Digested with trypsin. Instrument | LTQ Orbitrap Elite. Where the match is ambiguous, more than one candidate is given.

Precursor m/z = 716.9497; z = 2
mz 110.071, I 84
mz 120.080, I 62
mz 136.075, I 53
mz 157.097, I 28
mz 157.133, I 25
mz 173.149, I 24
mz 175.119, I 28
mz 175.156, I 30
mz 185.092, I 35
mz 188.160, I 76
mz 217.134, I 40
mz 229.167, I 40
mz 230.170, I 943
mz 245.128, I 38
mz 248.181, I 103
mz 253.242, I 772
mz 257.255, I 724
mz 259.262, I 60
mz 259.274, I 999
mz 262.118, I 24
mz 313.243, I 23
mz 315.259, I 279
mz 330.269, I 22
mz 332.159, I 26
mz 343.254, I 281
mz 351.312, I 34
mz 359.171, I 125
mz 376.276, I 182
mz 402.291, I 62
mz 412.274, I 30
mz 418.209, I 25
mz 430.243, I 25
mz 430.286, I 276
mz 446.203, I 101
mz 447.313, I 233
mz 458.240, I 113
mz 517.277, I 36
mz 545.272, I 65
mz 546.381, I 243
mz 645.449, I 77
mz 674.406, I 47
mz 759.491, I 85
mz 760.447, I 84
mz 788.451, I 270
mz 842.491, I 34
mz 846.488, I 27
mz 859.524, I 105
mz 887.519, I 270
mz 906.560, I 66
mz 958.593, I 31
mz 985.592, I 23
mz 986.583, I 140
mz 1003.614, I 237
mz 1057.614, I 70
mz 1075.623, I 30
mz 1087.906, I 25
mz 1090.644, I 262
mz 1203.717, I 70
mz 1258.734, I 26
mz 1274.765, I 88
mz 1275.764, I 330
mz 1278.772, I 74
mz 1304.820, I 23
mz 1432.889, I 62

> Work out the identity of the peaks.
y1 at 376.28; y2 at 447.31; y3 at 546.38; y4 at 645.45; y5 at 759.49; y6 at 906.56; y7 at 1003.61; y8 at 1090.64; b1 at 343.25; b2 at 430.29; b4 at 674.41; b5 at 788.45; b6 at 887.52; b7 at 986.58; b8 at 1057.61; b2-H2O at 412.27; a1 at 315.26; a2 at 402.29; a6 at 859.52; a7 at 958.59; p at 1432.89; int(SPF) at 332.16; int(PFN) at 359.17; int(SPFN) at 446.20; int(PFNV) at 458.24; F immonium at 120.08; cleaved tag at 230.17

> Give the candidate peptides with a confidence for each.
[TMT6plex]-ISPFNVVAK[TMT6plex]
Estimated probability: 99%
Other candidates: none close

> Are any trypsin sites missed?
No missed cleavages.

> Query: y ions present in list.
y1, y2, y3, y4, y5, y6, y7 and y8.

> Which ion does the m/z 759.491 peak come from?
m/z 759.491 = y5; the last 5 residues (NVVAK), charge 1+.